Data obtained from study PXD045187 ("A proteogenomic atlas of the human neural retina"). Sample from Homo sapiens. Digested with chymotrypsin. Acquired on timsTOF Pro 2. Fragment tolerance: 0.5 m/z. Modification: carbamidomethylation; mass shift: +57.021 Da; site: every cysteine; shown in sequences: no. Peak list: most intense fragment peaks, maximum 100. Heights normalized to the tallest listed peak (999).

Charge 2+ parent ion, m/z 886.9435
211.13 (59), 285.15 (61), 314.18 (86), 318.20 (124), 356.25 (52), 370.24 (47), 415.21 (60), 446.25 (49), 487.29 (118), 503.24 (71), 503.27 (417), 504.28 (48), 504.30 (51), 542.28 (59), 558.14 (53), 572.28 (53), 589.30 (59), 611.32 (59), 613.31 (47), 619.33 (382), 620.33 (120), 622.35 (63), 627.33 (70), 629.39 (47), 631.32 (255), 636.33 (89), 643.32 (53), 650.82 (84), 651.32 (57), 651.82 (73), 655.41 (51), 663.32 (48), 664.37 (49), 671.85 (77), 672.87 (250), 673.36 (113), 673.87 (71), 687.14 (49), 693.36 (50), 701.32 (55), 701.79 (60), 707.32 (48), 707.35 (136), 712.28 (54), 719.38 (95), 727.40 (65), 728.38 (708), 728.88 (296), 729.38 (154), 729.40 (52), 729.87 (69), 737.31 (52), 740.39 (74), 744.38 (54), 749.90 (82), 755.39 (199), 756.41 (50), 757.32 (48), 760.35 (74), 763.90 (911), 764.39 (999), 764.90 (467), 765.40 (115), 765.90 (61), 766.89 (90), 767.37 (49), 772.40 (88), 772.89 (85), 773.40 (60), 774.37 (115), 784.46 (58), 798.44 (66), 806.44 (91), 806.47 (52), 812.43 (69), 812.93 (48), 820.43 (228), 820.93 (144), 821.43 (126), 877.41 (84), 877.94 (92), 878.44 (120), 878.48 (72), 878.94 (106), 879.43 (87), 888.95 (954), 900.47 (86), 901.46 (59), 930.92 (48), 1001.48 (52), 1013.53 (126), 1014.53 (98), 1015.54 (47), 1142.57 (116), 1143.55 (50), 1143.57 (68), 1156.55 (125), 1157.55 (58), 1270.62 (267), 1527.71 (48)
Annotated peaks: y3 +AID = 318.20, y4 +Q = 446.25, y5 +G = 503.27, y6 +Q = 631.32, y7 +E = 760.35, b3 +LIE = 356.25, b4 +M = 487.29, b6 +EQ = 744.38, b7 +R = 900.47, b8 +L = 1013.53, b9 +E = 1142.57, b10 +Q = 1270.62, b12^2 +GQ = 728.38, b13^2 +A = 763.90, b14^2 +I = 820.43, y6-18 = 613.31, b6-17 = 727.40, p-18^2 = 877.94, y5+i = 504.28, b7+i = 901.46, b8+i = 1014.53, b9+i = 1143.55
Proposed peptide: LIEMEQRLEQGQAID
Confidence: very high, 98%
Alternatives: none
Formula: C74H125N21O27S | Error: -2.8 ppm | Cleavages seen: 11 of 14 | Precursor neutral mass: 1771.872 Da | Peptide ends: one end was not made by the enzyme